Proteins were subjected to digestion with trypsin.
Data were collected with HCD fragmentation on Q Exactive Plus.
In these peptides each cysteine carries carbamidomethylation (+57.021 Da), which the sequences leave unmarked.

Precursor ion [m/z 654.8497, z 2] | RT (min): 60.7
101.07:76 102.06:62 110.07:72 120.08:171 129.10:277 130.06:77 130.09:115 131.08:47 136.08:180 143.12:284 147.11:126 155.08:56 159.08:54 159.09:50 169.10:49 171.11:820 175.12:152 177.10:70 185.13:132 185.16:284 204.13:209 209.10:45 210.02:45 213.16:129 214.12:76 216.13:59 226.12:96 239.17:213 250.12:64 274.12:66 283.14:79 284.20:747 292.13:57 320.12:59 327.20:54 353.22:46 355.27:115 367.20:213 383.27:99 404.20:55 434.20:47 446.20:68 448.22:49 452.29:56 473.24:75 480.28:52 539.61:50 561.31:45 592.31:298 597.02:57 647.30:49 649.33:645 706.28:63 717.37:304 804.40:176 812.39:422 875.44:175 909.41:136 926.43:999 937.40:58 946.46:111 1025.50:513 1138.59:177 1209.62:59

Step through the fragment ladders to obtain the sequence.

The neutral mass calculated from the precursor m/z 654.8497 and charge 2+ is 1307.685 Da.

With water plus a proton (19.018) as the starting point, the y ladder from the C-terminus reads:
y1 147.11: +128.09 = K
y2 204.13: +57.02 = G
y3 367.20: +163.07 = Y
y5 592.31: +225.11 = a gap (could be P + Q, in either order)
y6 649.33: +57.02 = G
y7 812.39: +163.06 = Y
y8 926.43: +114.04 = N
y9 1025.50: +99.07 = V
y10 1138.59: +113.09 = L/I
y11 1209.62: +71.03 = A
Gap between the last y ion and the whole peptide (MH+): 99.07 = V

Take a proton (1.007) as the start and read the b series from the N-terminus:
b2 171.11: +170.10 = a gap (could be A + V, or G + L/I, in either order)
b3 284.20: +113.09 = L/I
b4 383.27: +99.07 = V

Sequence with mass gaps: VALVNYG[225.11 Da]YGK. Read L as L or I.

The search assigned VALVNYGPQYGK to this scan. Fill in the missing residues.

225.11 = PQ (calculated 225.111)
Total: 1307.687 Da calculated, 1307.685 Da from the precursor.

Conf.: 0.99
Fragment annotation: y1 147.11, y2 204.13, y3 367.20, y5 592.31, y6 649.33, y7 812.39, y8 926.43, y9 1025.50, y10 1138.59, y11 1209.62, b2 171.11, b3 284.20, b4 383.27, y1-H2O 129.10, y1-NH3 130.09, y8-NH3 909.41, b5-NH3 480.28, a2 143.12, a4 355.27, GP internal 155.08, AL internal 185.13, LV-CO internal 185.16, LV internal 213.16, VN internal 214.12, PQ internal 226.12, GPQ internal 283.14, QY internal 292.13, LVN internal 327.20, VNYG internal 434.20, YGPQ internal 446.20, imm(Q) 101.07, imm(Y) 136.08